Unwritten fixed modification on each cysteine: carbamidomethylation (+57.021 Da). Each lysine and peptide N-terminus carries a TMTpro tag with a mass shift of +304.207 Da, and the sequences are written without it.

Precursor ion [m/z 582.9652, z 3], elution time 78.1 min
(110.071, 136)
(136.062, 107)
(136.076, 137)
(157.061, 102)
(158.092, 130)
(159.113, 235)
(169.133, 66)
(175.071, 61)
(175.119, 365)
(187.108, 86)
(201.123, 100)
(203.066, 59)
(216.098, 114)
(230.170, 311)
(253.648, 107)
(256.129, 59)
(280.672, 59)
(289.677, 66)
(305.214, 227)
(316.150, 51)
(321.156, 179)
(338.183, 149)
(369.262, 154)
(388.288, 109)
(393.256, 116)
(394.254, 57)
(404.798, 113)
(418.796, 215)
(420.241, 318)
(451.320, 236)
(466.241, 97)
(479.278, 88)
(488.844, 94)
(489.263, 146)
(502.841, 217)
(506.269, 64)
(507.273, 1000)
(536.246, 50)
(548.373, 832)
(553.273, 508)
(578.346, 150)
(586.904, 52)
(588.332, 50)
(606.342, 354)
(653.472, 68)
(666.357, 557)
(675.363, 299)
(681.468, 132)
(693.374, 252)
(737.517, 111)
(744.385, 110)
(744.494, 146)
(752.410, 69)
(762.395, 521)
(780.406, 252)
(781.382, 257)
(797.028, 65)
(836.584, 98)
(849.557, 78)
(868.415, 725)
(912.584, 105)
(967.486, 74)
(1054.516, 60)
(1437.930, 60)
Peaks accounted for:
136.08  imm. Y
157.06  internal-SS-H2O
158.09  y(1)-NH3
159.11  internal-SV-CO
175.07  internal-SS
175.12  y(1)
187.11  internal-SV
201.12  internal-IS
203.07  internal-SD
216.10  internal-SQ
305.21  whole tag
316.15  internal-SDI
321.16  y(2)-NH3
338.18  y(2)
420.24  b(1)
466.24  y(3)
479.28  a(2)
489.26  b(2)-H2O
507.27  b(2)
536.25  y(4)-NH3
553.27  y(4)
578.35  a(3)
588.33  b(3)-H2O
606.34  b(3)
666.36  y(5)
675.36  b(4)-H2O
693.37  b(4)
752.41  a(5)
762.40  b(5)-H2O
780.41  b(5)
781.38  y(6)
868.42  y(7)
967.49  y(8)
1054.52  y(9)
ID: DSVSSVSDISQYR
Confidence: very strong, 99%
PTMs: only the fixed ones | Calculated mass: 1745.8756 Da | Error: -1.1 ppm | Share of listed intensity explained: 65% | Cleavages seen: 12 of 12 | Measured neutral mass: 1745.874 Da

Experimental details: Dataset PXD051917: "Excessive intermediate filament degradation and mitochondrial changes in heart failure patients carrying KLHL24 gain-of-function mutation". This sample is of Homo sapiens origin. The proteins underwent trypsin digestion. Fragmentation by HCD; spectra measured on Orbitrap Exploris 480.